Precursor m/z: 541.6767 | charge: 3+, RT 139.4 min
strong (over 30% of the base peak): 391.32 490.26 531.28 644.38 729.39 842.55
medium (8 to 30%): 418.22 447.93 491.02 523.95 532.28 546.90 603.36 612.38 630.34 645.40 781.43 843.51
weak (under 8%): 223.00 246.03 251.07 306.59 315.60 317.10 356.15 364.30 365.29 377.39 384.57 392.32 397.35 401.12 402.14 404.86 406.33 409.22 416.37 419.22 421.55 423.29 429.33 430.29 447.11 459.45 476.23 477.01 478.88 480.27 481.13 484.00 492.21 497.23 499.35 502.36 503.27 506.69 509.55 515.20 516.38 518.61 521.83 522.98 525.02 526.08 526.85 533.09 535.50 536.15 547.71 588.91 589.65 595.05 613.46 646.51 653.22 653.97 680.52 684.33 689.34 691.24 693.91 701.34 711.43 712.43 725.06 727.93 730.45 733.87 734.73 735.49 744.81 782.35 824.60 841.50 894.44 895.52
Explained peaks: 490.26 -> b7++, 842.55 -> b6, 644.38 -> y6, 531.28 -> y5, 391.32 -> y7++, 729.39 -> b5, 781.43 -> y7, 418.22 -> y4, 546.90 -> b8++, 603.36 -> b9++, 645.40 -> y6 iso1, 843.51 -> b6 iso1, 532.28 -> y5 iso1, 630.34 -> b4, 612.38 -> b4-H2O, 447.93 -> y8++, 782.35 -> y7 iso1, 730.45 -> b5 iso1, 711.43 -> b5-H2O, 894.44 -> y8, 430.29 -> b2, 725.06 -> b12++, 419.22 -> y4 iso1, 712.43 -> b5-H2O iso1, 246.03 -> y2, 613.46 -> b4-H2O iso1, 895.52 -> y8 iso1
Top candidate: (tmt)-SLISVIHLITAAR
Probability correct: 99%
PTMs: a TMT 6/10/11-plex tag on the N-terminus
Chemical formula: C71[13C]4H132N19[15N]O19
Calculated monoisotopic mass: 1622.0082 Da
Share of listed intensity explained: 78%
Bonds covered: 9 of 12
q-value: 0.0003
Protein match: CDP-diacylglycerol--inositol 3-phosphatidyltransferase (CDIPT, O14735)
Position in protein: 187-199
Taxon: Homo sapiens

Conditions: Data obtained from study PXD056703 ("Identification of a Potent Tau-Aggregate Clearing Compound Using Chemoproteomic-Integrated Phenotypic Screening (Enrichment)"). The sample derives from Homo sapiens. Chemoproteomic target identification for a tau-aggregate clearing compound: SH-SY5Y cells were treated with photoaffinity/alkyne probe compounds with or without excess competitor compound, and probe-labelled proteins were enriched and quantified by TMT multiplexing. The study aims to find the protein targets (e.g. ER thioredoxin-domain proteins) that mediate tau aggregate clearance. The sample: strain: SH-SY5Y; material: cell lysate; extract: streptavidin enrichment of probe-labelled proteins. The proteins were cleaved with trypsin. MS/MS on Orbitrap Fusion Lumos, fragmentation by CID. Fragment masses are of low resolution, good to about 0.5 m/z.